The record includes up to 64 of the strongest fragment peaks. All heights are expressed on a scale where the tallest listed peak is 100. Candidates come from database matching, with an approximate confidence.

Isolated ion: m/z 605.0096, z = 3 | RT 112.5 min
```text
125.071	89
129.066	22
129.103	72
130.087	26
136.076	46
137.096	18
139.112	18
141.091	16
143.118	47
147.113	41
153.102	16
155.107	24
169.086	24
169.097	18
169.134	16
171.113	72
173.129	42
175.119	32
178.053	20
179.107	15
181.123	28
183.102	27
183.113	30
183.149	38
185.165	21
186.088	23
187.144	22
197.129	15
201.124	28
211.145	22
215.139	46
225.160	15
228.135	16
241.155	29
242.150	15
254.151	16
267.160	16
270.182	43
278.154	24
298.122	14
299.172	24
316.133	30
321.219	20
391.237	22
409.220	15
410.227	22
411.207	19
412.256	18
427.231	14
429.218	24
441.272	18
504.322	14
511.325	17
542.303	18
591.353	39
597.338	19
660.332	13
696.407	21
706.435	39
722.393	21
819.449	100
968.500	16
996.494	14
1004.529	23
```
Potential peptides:
1. VAVLGAAGGIGQPMSLLMK | 99%
Formula: C80H141N21O22S2 | Monoisotopic mass: 1812.0001 Da | Mass error: +3.8 ppm | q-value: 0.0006 | Neutral mass: 1812.007 Da
Fragment assignments: 819.449 y(7), 171.113 b(2), 129.103 y(1)-H2O, 143.118 a(2), 270.182 b(3), 147.113 y(1), 591.353 y(5), 316.133 int PMS, 130.087 y(1)-NH3, 429.218 int PMSL, 299.172 int IGQ, 278.154 y(2), 186.088 int AGG, 1004.529 y(9), 410.227 y(7)^2+, 391.237 y(3), 722.393 y(6), 696.407 b(9), 542.303 int PMSLL, 511.325 b(6), 228.135 int GGI, 153.102 b(2)-H2O, 242.150 int LGA, 298.122 int PMS-H2O, 504.322 y(4)

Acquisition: Proteolysis was carried out with trypsin. Instrument: Q Exactive, HCD.